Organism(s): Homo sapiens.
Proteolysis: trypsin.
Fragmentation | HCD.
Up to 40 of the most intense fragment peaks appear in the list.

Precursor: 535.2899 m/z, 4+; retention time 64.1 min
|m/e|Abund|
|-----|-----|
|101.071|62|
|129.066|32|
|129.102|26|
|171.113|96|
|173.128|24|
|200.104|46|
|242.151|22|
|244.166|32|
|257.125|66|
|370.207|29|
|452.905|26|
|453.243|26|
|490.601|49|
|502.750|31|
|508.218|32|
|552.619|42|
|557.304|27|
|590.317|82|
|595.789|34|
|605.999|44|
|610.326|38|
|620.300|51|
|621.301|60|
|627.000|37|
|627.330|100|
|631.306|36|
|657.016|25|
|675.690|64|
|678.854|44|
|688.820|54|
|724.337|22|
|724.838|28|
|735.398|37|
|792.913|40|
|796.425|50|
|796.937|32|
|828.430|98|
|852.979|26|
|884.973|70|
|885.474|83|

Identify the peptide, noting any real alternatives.
LGAQLADLHLDNKKLGEM[Oxidation]R, 99%

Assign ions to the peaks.
508.218 (y4), 621.301 (y5), 610.326 (y10++), 678.854 (y11++), 452.905 (y11+++), 735.398 (y12++), 490.601 (y12+++), 792.913 (y13++), 828.430 (y14++), 552.619 (y14+++), 884.973 (y15++), 590.317 (y15+++), 675.690 (y18+++), 171.113 (b2), 242.151 (b3), 370.207 (b4), 557.304 (y5-CH4SO), 796.425 (y14-CH4SO++), 129.066 (internal-GA), 200.104 (internal-AQ), 257.125 (internal-GAQ), 101.071 (Q immonium), 453.243 (y11+++ iso1), 885.474 (y15++ iso1)

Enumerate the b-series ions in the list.
b2, b3 and b4.